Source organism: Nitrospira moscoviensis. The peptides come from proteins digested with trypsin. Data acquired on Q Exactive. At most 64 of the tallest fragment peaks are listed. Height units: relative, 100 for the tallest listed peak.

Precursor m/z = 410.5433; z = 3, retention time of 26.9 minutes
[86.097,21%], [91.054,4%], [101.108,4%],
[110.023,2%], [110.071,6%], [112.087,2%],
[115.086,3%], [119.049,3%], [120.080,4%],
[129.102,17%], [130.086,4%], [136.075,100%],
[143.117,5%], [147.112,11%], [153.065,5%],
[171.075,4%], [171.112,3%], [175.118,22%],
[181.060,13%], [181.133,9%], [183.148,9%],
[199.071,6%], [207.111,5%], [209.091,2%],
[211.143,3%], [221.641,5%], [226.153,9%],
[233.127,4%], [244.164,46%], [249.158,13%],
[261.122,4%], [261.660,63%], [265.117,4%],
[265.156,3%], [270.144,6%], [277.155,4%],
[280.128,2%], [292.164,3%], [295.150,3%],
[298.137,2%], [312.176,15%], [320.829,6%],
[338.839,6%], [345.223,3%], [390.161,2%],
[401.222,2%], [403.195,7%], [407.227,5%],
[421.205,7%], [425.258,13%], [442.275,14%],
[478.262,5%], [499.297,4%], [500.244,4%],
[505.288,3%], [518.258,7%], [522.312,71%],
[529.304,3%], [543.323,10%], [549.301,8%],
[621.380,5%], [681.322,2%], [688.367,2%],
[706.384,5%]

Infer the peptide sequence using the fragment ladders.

The precursor has m/z 410.5433 and charge 3+, which gives a neutral mass of 1228.608 Da.

y series from the C-terminal end, starting value H2O + H+ (19.018):
y1 147.112: +128.094 = K
y2 244.164: +97.052 = P
y3 407.227: +163.063 = Y
y4 478.262: +71.035 = A
y5 549.301: +71.039 = A
Delta mass, final y ion to intact peptide (MH+): 680.31 = residues left unassigned

b-ion series, N-terminus onward, starting at 1.007 (a proton):
b2 292.164: +291.157 = a gap that may be K + Y (this step gives no order)
b3 421.205: +129.041 = E
b4 518.258: +97.053 = P
b5 681.322: +163.064 = Y

Combined: [gap 291.157]EPYAAYPK. These steps give only the mass of each gap.

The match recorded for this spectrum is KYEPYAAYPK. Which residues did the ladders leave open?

291.157 = KY (calculated 291.158)
The whole peptide comes to 1228.613 Da, against 1228.608 measured.

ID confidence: secure, 99%
Marked peaks: 147.112 is y1, 244.164 is y2, 407.227 is y3, 478.262 is y4, 549.301 is y5, 292.164 is b2, 421.205 is b3, 518.258 is b4, 681.322 is b5, 129.102 is y1-H2O, 130.086 is y1-NH3, 226.153 is y2-H2O, 403.195 is b3-H2O, 500.244 is b4-H2O, 101.108 is a1, 390.161 is internal YEP, 136.075 is immonium Y